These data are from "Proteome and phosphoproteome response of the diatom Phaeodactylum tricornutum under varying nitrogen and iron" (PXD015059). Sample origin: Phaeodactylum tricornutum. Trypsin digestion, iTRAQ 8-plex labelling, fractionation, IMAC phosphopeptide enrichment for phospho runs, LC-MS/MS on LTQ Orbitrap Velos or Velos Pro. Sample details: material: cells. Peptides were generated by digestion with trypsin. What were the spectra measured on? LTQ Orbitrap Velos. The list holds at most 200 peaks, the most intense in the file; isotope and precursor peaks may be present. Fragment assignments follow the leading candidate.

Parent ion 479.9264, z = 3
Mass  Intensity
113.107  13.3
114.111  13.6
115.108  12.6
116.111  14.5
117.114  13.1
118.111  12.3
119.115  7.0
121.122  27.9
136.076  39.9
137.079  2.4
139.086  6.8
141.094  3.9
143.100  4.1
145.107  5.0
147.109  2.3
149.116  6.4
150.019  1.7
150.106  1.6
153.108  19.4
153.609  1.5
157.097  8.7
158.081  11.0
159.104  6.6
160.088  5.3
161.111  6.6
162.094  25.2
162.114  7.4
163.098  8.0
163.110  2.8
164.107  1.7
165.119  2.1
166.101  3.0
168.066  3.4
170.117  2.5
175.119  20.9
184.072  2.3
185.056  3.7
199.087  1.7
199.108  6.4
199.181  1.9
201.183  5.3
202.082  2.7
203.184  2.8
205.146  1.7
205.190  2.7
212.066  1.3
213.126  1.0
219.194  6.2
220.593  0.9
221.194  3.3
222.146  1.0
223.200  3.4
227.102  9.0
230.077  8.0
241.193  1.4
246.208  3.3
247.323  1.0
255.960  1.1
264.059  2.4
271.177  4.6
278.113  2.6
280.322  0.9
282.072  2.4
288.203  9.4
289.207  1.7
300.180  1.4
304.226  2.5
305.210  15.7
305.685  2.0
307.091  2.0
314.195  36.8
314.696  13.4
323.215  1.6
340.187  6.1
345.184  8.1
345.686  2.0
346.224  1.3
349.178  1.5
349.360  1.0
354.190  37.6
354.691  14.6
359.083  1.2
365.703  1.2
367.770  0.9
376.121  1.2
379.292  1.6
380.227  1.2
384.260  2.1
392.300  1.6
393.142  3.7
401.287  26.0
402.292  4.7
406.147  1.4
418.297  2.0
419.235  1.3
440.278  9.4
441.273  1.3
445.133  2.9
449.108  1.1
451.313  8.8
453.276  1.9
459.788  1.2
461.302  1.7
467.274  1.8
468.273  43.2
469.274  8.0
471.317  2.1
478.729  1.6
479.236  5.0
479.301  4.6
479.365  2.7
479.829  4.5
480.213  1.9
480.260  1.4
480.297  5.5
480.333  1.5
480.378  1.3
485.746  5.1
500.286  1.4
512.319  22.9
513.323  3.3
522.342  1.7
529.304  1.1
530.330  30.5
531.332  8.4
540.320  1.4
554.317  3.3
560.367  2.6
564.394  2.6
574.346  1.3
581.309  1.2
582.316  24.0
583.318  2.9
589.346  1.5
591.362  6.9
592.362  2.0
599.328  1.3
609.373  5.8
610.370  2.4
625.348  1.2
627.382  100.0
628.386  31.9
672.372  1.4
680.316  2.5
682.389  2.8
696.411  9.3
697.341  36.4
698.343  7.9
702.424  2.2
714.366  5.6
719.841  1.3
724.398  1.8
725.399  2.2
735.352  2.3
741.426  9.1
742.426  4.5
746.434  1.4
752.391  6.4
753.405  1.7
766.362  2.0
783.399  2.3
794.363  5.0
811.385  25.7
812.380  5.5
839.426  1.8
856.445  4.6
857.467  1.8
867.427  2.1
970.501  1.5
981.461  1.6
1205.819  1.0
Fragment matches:
- 175.119: y1 +R
- 288.203: y2 +L
- 401.287: y3 +L
- 530.330: y4 +E
- 627.382: y5 +P
- 314.195: y5²⁺
- 741.426: y6 +N
- 856.445: y7 +D
- 970.501: y8 +N
- 485.746: y8²⁺
- 468.273: b1 +(itraq8)-Y
- 582.316: b2 +N
- 697.341: b3 +D
- 811.385: b4 +N
- 271.177: y2-NH3
- 384.260: y3-NH3
- 512.319: y4-H2O
- 609.373: y5-H2O
- 305.685: y5-NH3²⁺
- 724.398: y6-NH3
- 839.426: y7-NH3
- 680.316: b3-NH3
- 794.363: b4-NH3
- 440.278: a1
- 554.317: a2
- 783.399: a4
- 199.108: int. PE-CO
- 202.082: int. ND-CO
- 227.102: int. PE
- 230.077: int. ND
- 340.187: int. PEL
- 136.076: Imm-Y
- 305.210: intact tag
- 113.107: reporter
- 114.111: reporter
- 115.108: reporter
- 116.111: reporter
- 117.114: reporter
- 118.111: reporter
- 119.115: reporter
- 121.122: reporter
- 137.079: Imm-Y isotope
- 289.207: y2 isotope
- 314.696: y5²⁺ isotope
- 402.292: y3 isotope
- 469.274: b1 isotope
- 513.323: y4-H2O isotope
- 531.332: y4 isotope
- 583.318: b2 isotope
- 628.386: y5 isotope
- 698.343: b3 isotope
- 742.426: y6 isotope
Assignment: (itraq8)-YNDNPELLR - 0.99
PTMs: an iTRAQ 8-plex tag on the N-terminus
Chemical formula: C56[13C]7H100N17[15N]O20
Calculated mass: 1436.7566 Da
Mass error: +0.5 ppm
Share of listed intensity explained: 63%
Precursor neutral mass: 1436.757 Da
Order not fixed by the main ion series: none